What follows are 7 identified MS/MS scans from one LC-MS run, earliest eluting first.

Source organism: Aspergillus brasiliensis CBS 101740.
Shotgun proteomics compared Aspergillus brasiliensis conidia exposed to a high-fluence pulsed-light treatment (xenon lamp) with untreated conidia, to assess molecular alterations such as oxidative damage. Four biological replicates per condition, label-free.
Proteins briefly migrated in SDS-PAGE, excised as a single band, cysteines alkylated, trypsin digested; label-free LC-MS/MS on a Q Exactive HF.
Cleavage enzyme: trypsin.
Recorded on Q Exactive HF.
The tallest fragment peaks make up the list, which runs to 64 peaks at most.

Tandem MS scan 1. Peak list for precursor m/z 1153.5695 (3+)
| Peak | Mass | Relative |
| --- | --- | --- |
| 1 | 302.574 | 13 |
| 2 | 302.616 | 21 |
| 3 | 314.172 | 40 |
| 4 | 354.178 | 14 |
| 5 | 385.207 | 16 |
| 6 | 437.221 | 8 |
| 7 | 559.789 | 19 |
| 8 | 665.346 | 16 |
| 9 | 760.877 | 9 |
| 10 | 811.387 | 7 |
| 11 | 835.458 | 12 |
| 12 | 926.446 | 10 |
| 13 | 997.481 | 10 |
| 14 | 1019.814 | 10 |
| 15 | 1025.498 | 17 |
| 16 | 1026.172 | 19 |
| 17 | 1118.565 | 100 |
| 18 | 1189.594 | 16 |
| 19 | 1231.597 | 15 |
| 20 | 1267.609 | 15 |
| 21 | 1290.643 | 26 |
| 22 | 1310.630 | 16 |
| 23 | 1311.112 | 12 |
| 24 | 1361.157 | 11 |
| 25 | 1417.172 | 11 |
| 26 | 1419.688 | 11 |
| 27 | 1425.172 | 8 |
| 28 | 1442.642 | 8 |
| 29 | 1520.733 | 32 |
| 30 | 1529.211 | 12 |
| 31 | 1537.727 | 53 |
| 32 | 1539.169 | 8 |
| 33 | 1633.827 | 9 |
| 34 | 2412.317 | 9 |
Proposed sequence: AEIAPQQTSAGGAQATNTGAITETAPGEAVSKSESK (0.90)
Calculated mass: 3457.6809 Da | Matched intensity: 74%
Assignments: y(11) = 1118.565, y(32)²⁺ = 1537.727, b(3) = 314.172, y(15) = 1520.733, y(13) = 1290.643, y(11)²⁺ = 559.789, b(14) = 1310.630, b(4) = 385.207, y(12) = 1189.594, y(6) = 665.346, y(26)²⁺ = 1231.597, internal PQQ = 354.178, y(8) = 835.458, y(32)-NH3²⁺ = 1529.211, y(14) = 1419.688, y(29)²⁺ = 1361.157, b(9) = 926.446, b(10) = 997.481, y(15)²⁺ = 760.877, y(16) = 1633.827, y(30)²⁺ = 1425.172

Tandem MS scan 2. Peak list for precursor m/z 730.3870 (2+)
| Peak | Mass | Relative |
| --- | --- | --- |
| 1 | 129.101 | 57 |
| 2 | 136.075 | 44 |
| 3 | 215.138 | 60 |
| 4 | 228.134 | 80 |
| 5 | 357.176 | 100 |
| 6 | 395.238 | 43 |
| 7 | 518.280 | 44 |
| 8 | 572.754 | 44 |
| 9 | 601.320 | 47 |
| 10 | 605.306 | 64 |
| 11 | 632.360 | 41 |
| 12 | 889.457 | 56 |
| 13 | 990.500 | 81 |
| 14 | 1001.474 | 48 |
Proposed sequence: LNELTANVSELEK (0.99)
Calculated mass: 1458.7566 Da | Matched intensity: 67%
Assignments: b(3) = 357.176, y(9) = 990.500, b(2) = 228.134, y(5) = 605.306, internal LT = 215.138, y(1)-H2O = 129.101, y(8) = 889.457, y(4) = 518.280

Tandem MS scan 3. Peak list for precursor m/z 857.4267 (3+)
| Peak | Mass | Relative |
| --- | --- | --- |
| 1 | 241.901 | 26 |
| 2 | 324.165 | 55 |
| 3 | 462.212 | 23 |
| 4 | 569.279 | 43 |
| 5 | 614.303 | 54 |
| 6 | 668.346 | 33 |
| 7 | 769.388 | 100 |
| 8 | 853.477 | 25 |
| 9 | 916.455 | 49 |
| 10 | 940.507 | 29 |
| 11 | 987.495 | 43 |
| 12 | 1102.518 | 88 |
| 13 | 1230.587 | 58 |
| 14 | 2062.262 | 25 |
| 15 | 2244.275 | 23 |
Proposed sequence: SVHLKEEQEFLQDAFTVHQER (0.90)
Calculated mass: 2569.2561 Da | Matched intensity: 78%
Assignments: y(6) = 769.388, y(9) = 1102.518, y(10) = 1230.587, b(3) = 324.165, b(10)²⁺ = 614.303, y(7) = 916.455, y(8) = 987.495, y(4) = 569.279, y(5) = 668.346

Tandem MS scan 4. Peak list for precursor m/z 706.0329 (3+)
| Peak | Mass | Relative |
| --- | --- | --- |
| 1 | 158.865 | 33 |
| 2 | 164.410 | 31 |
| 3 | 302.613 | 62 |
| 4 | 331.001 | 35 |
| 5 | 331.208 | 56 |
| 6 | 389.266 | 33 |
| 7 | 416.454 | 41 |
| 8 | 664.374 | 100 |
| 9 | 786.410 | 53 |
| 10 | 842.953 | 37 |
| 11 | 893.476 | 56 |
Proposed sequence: LGC[+57.0215]TIEDIRGNVLSAADVGR (0.90)
Calculated mass: 2115.0743 Da | Matched intensity: 56%
Assignments: y(13)²⁺ = 664.374, y(3) = 331.208, y(17)²⁺ = 893.476, y(15)²⁺ = 786.410, y(16)²⁺ = 842.953

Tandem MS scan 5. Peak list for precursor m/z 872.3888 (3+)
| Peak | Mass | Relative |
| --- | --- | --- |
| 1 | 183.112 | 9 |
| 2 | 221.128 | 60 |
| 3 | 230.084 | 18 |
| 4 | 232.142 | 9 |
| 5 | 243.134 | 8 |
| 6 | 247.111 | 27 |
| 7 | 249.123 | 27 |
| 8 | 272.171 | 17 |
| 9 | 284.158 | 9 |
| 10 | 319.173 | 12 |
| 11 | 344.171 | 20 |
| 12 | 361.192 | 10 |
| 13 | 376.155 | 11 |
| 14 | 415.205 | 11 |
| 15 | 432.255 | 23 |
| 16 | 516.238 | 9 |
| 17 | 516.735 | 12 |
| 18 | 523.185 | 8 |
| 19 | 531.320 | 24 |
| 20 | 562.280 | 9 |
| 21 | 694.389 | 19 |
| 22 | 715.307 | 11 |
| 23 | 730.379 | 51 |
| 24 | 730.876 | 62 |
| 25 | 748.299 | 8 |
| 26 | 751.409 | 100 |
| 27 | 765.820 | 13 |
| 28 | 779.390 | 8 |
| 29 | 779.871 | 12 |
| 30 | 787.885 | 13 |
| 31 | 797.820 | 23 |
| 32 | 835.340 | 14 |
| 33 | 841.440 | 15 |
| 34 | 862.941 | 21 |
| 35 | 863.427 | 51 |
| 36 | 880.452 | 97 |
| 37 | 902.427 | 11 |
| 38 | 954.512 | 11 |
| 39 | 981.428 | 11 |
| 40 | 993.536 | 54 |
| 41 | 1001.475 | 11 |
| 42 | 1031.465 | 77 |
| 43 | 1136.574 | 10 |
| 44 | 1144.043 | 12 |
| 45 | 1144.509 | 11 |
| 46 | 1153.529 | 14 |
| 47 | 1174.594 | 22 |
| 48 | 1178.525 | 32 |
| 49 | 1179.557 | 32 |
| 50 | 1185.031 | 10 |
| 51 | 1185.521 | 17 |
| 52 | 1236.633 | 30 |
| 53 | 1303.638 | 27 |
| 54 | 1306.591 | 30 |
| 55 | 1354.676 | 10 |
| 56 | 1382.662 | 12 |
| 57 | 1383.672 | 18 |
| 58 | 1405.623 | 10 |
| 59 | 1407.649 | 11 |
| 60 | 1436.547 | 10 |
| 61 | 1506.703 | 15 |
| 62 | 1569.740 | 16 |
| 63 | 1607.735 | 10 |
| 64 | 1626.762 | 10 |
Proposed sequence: VM[+15.9949]EM[+15.9949]LSEHTC[+57.0215]EGWLEGYVLSGR (0.99)
Calculated mass: 2614.1502 Da | Matched intensity: 36%
Assignments: y(7) = 751.409, y(8) = 880.452, y(9) = 993.536, y(8)-NH3 = 863.427, y(11) = 1236.633, b(2) = 247.111, y(5) = 531.320, y(4) = 432.255, y(6) = 694.389, y(3) = 319.173, b(3) = 376.155, y(14) = 1626.762, b(12) = 1436.547, y(20)²⁺ = 1185.031, y(2) = 232.142, b(2)-CH4SO = 183.112, b(4) = 523.185

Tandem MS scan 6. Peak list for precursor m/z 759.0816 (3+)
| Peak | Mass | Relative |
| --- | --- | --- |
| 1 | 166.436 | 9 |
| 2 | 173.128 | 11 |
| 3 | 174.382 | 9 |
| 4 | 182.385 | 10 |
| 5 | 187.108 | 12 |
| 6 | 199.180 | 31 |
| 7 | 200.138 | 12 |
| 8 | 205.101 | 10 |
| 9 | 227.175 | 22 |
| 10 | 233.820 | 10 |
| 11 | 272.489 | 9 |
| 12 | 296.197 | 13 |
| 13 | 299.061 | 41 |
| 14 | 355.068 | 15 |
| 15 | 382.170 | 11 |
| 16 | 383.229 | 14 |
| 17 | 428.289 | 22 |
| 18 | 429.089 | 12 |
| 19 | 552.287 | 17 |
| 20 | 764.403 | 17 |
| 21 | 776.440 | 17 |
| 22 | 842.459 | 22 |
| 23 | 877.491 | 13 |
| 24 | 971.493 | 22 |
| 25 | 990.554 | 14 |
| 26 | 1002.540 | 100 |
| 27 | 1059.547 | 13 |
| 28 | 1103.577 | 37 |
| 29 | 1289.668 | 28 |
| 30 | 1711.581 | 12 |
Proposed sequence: LTGNQHLILSNIEDADLPAIK (0.90)
Calculated mass: 2274.2220 Da | Matched intensity: 36%
Assignments: y(18)²⁺ = 1002.540, y(8) = 842.459, y(4) = 428.289, y(9) = 971.493, b(7) = 764.403, b(9) = 990.554, b(8) = 877.491

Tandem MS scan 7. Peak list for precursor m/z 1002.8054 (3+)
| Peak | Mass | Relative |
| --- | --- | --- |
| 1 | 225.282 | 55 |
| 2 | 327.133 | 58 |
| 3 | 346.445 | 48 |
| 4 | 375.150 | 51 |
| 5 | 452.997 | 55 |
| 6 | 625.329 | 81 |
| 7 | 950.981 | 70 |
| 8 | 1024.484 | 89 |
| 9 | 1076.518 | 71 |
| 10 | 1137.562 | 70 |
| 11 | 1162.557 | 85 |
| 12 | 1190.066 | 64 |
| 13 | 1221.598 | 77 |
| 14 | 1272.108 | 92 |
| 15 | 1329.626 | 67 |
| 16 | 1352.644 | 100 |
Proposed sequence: SDFNTSGFSYHIGQLNTIDFHSTYVR (0.90)
Calculated mass: 3005.3944 Da | Matched intensity: 51%
Assignments: y(11) = 1352.644, y(22)²⁺ = 1272.108, y(8) = 1024.484, y(5) = 625.329, y(21)²⁺ = 1221.598, y(16)²⁺ = 950.981, y(9) = 1137.562